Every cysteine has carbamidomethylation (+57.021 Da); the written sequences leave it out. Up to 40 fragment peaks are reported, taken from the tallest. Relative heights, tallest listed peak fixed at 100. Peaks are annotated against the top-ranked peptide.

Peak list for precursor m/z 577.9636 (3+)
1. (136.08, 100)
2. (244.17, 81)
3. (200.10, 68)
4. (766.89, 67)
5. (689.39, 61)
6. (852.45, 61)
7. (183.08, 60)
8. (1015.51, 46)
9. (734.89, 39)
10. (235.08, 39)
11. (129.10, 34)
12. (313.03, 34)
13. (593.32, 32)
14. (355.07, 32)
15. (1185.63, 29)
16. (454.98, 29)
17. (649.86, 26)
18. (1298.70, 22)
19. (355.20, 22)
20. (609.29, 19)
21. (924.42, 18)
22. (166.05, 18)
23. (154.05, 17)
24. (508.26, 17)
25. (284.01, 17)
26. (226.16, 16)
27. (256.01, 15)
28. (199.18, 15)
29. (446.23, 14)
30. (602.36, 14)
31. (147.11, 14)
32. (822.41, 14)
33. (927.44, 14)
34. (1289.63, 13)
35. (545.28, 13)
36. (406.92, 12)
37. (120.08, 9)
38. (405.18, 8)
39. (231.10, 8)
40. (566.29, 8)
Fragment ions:
147.11: y1 +K
244.17: y2 +P
602.36: y5 +TKE
689.39: y6 +S
852.45: y7 +Y
1015.51: y8 +Y
508.26: y8(2+)
1185.63: y10 +GL
593.32: y10(2+)
1298.70: y11 +L
649.86: y11(2+)
766.89: y13(2+) +SM[Oxidation]
200.10: b2 +AQ
129.10: y1-H2O
226.16: y2-H2O
355.20: y3-H2O
734.89: y13-CH4SO(2+)
822.41: y14-NH3(2+)
183.08: b2-NH3
235.08: internal-SM[Oxidation]
405.18: internal-SM[Oxidation]LG
446.23: internal-STKE
136.08: imm(Y)
Best candidate: AQSM[Oxidation]LGLYYSTKEPK
Estimated confidence: 99%
Mods: oxidation on M4; Error: +8.1 ppm; Explained intensity: 75%; Bonds covered: 9 of 14; From protein: LRP2-binding protein (LRP2BP, Q9P2M1); Position in protein: 175-189; Measured neutral mass: 1730.869 Da; Order not fixed by the main ion series: A1-Q2, S3-M4, G6-L7, T11-E13

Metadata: Sample from Homo sapiens. The proteins were cleaved with trypsin. Fragmentation used: HCD.